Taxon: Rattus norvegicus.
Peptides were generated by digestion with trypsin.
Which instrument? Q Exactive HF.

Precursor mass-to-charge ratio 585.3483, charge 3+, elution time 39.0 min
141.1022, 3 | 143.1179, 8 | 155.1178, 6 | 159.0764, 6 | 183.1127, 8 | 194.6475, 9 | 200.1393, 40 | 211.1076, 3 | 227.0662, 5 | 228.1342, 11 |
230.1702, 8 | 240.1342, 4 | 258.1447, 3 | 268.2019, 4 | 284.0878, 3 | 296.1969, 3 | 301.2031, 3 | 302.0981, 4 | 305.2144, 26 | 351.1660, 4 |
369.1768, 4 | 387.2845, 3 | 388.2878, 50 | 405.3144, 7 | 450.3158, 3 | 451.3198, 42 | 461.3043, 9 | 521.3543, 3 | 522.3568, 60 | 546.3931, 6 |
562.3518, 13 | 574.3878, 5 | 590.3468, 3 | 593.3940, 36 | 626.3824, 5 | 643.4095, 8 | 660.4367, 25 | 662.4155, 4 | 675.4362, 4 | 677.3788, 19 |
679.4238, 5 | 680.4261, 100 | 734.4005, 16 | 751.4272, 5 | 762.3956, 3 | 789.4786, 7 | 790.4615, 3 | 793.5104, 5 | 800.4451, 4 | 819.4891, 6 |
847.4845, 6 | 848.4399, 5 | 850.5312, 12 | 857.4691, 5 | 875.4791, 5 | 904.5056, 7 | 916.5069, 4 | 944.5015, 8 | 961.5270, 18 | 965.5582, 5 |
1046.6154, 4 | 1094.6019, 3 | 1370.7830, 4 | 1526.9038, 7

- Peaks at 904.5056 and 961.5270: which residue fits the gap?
  Subtraction gives 57.0214, which matches the residue mass of glycine (G) (57.0215).

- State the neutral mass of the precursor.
  With 1.00728 as the proton mass, (m/z − 1.00728) × 3 = 1753.023 Da.

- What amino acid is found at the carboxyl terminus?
  Lysine (K).

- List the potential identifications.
  NLK(tmtpro)EDGISAAK(tmtpro), 99%

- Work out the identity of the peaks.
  [(159.0764, "SA internal"), (200.1393, "a2"), (211.1076, "b2-NH3"), (228.1342, "b2"), (240.1342, "GIS-H2O internal"), (258.1447, "GIS internal"), (284.0878, "EDG-H2O internal"), (302.0981, "EDG internal"), (305.2144, "intact tag"), (451.3198, "y1"), (522.3568, "y2"), (546.3931, "LK(tmtpro) internal"), (562.3518, "K(tmtpro)E internal"), (593.3940, "y3"), (643.4095, "b3-NH3"), (660.4367, "b3"), (662.4155, "y4-H2O"), (675.4362, "LK(tmtpro)E internal"), (677.3788, "K(tmtpro)ED internal"), (680.4261, "y4"), (734.4005, "K(tmtpro)EDG internal"), (789.4786, "b4"), (790.4615, "LK(tmtpro)ED internal"), (793.5104, "y5"), (850.5312, "y6"), (904.5056, "b5"), (944.5015, "b6-NH3"), (961.5270, "b6"), (965.5582, "y7"), (1094.6019, "y8"), (1526.9038, "y9")]

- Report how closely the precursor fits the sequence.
  Expected m/z 585.3483; deviation 0.0 ppm.

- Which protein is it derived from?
  Guanine nucleotide-binding protein G(o) subunit alpha (Gnao1, P59215), residues 22 to 32.